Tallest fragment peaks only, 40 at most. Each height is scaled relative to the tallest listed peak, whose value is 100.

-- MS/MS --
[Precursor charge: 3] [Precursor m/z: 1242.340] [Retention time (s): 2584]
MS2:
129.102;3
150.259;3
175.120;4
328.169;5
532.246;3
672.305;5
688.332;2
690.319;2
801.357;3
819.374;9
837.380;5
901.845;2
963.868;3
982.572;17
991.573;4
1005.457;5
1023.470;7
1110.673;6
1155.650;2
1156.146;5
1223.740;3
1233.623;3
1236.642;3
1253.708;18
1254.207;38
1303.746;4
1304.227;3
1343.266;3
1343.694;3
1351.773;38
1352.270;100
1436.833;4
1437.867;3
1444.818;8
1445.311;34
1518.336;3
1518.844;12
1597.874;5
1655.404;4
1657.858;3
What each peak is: 175.12: y1 | 982.57: y9 | 1110.67: y10 | 1223.74: y11 | 1155.65: y22 2+ | 1253.71: y24 2+ | 1351.77: y26 2+ | 1444.82: y27 2+ | 1518.34: y28 2+ | 532.25: b5 | 690.32: b7 | 837.38: b8 | 1023.47: b9 | 1343.27: y26-NH3 2+ | 328.17: b3-H2O | 672.31: b7-H2O | 819.37: b8-H2O | 1005.46: b9-H2O | 1236.64: parent-NH3 3+ | 1156.15: y22 2+ 13C | 1254.21: y24 2+ 13C | 1352.27: y26 2+ 13C
Suggested sequence: MTLADGTFWPVPVTLDVSKDDAAAIKPGQEIALVR (0.90)
Molecular formula: C168H270N42O51S; Calculated monoisotopic mass: 3723.9546 Da; Matched intensity: 74%; Bond coverage: 10 of 34; Source protein: sulfate adenylyltransferase (sat, Q72CI8); Location: 73-107; Measured neutral mass: 3723.998 Da

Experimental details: The study covers Nitratidesulfovibrio vulgaris str. Hildenborough and Methanococcus maripaludis S2. Conditions of this sample: material: whole cells; medium: CCMA medium, anaerobic, 37 °C; time: stationary phase. The proteins underwent trypsin digestion. Note that the data were acquired on Orbitrap Exploris 480 with HCD fragmentation.